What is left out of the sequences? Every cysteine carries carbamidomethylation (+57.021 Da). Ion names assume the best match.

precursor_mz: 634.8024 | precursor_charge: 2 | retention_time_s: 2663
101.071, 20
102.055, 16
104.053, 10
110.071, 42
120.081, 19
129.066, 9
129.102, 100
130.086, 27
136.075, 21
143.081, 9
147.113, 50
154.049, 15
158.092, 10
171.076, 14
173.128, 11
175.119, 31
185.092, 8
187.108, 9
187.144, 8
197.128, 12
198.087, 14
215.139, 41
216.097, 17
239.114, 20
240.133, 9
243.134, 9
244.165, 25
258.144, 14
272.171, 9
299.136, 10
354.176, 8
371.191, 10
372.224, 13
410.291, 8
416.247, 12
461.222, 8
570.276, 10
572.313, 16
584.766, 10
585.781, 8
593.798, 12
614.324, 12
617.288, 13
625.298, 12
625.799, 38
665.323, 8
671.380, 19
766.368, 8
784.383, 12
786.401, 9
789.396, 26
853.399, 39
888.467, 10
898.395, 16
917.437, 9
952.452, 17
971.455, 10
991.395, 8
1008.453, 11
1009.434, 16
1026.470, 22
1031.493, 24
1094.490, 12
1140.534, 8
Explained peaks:
- 147.11: y1
- 665.32: y5
- 766.37: y6
- 853.40: y7
- 952.45: y8
- 1140.53: y10
- 216.10: b2
- 129.10: y1-H2O
- 130.09: y1-NH3
- 258.14: y2-H2O
- 789.40: y7-CH4SO
- 888.47: y8-CH4SO
- 198.09: b2-H2O
- 299.14: b3-H2O
- 101.07: a1
- 625.80: precursor-H2O++
- 102.06: immonium E
- 104.05: immonium M
Suggested sequence: QSTVSTEM[+15.9949]LEK 0.99
Modified residues: oxidation on M8 | Elemental formula: C51H89N13O22S | Theoretical neutral mass: 1267.5966 Da | Mass error: -5.0 ppm | Matched intensity: 40% | Backbone bonds with an ion: 7 of 10 | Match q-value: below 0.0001 | Protein match: Eukaryotic translation initiation factor 3 subunit B (DPMN_035275, A0A9D4M701) | Order taken from the database: E7-E10

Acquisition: Sampled organism(s): Dreissena rostriformis bugensis. Experimental condition: material: digestive gland. Proteolytic enzyme: trypsin. The data come from Q Exactive HF-X.